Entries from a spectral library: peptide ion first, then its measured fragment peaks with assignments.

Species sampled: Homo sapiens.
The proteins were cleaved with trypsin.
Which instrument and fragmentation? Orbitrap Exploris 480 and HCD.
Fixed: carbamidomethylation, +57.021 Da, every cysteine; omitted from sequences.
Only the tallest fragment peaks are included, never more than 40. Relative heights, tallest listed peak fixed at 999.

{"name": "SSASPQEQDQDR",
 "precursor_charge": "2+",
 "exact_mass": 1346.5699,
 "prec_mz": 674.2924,
 "mz_array": [147.077, 157.061, 157.076, 158.964, 159.077, 164.921, 169.245, 175.072, 175.120, 183.076, 226.119, 228.097, 246.110, 252.106, 288.121, 315.128, 333.141, 418.206, 499.718, 508.227, 533.232, 551.741, 578.255, 606.364, 619.908, 637.682, 661.287, 665.293, 727.381, 790.331, 901.363, 918.395, 1015.445, 1075.865, 1096.466, 1102.469, 1103.492, 1173.516],
 "intensity_array": [90, 136, 44, 500, 90, 63, 43, 111, 149, 46, 119, 281, 143, 80, 40, 58, 91, 127, 97, 660, 114, 95, 56, 48, 49, 83, 142, 91, 51, 299, 51, 138, 999, 45, 63, 203, 82, 89],
 "label": ["a2", "b2-H2O", "", "", "internal SA", "", "", "b2", "y1", "", "internal PQ", "b3-H2O", "b3", "", "", "b4-H2O", "b4", "y3", "y8-NH3++", "y8++", "y4", "y9++", "y10-H2O++", "", "", "", "y5", "parent-H2O++", "", "y6", "y7-NH3", "y7", "y8", "", "", "y9", "", "y10"]}
Match confidence: confident, 99%

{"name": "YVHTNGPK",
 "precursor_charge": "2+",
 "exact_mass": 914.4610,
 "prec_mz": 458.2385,
 "mz_array": [110.072, 129.102, 129.115, 136.076, 147.113, 184.109, 185.165, 209.092, 213.161, 226.119, 227.101, 235.144, 244.130, 244.166, 263.138, 301.189, 318.166, 318.668, 327.172, 339.203, 357.214, 376.225, 376.709, 410.179, 415.229, 449.236, 456.280, 498.272, 499.261, 507.775, 508.271, 516.279, 564.314, 635.327, 636.317, 653.337, 752.410, 771.383, 897.456, 915.469],
 "intensity_array": [319, 999, 37, 390, 52, 80, 271, 159, 162, 225, 37, 174, 113, 57, 112, 70, 34, 47, 207, 53, 87, 62, 54, 48, 110, 39, 44, 33, 46, 70, 61, 238, 57, 59, 54, 408, 192, 34, 53, 233],
 "label": ["imm. H", "y1-H2O", "", "imm. Y", "y1", "", "", "", "", "", "", "a2", "", "y2", "b2", "y3", "y6-H2O++", "", "y6++", "", "", "", "y7++", "internal HTNG", "y4", "parent-H2O++", "", "y5-H2O", "y5-NH3", "", "", "y5", "", "y6-H2O", "y6-NH3", "y6", "y7", "", "", "parent"]}
Match confidence: confident, 99%